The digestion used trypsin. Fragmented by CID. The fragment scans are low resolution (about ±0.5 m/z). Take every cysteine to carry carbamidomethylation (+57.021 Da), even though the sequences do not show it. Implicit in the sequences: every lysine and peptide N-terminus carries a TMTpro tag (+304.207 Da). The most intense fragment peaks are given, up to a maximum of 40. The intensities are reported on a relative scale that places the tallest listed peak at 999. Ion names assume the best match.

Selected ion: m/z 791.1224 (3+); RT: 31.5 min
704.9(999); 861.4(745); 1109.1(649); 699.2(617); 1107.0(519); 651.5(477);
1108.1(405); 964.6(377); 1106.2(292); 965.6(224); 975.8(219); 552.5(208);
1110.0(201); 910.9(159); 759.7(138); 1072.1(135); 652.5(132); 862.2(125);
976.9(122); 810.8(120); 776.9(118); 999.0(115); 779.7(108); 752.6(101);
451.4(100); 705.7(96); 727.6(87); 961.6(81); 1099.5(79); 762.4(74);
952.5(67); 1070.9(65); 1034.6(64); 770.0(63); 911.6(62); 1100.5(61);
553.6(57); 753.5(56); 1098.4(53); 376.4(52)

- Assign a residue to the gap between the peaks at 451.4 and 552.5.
  The gap equals 101.1 and corresponds to threonine (T), which has a residue mass of 101.0.

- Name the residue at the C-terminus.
  Lysine, symbol K.

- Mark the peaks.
  y1 +K 451.4
y2 +T 552.5
y4 +QV 779.7
y6 +PV 975.8
y7(2+) +K 704.9
y8(2+) +D 762.4
y9(2+) +P 810.8
y12(2+) +CDT 999.0
b1 +A 376.4
b4 +CDT 752.6
b6 +PD 964.6
b7(2+) +K 699.2
b11(2+) 910.9
b3 or y3 651.5
y10(2+) or b10(2+) 861.4
y2 iso1 553.6
b4 iso1 753.5
b6 iso1 965.6
y6 iso1 976.9

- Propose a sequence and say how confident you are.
  ACDTPDKPVQVTK (almost certain, 99%)

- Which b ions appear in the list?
  b1, b4, b6, b7 and b11.

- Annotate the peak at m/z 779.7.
  Ion y4 is the peak at m/z 779.7: the last 4 residues (QVTK), charge 1+.

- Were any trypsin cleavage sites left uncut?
  None were missed.

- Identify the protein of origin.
  tRNA-specific adenosine deaminase 1 (ADAT1, Q9BUB4), residues 47 to 59.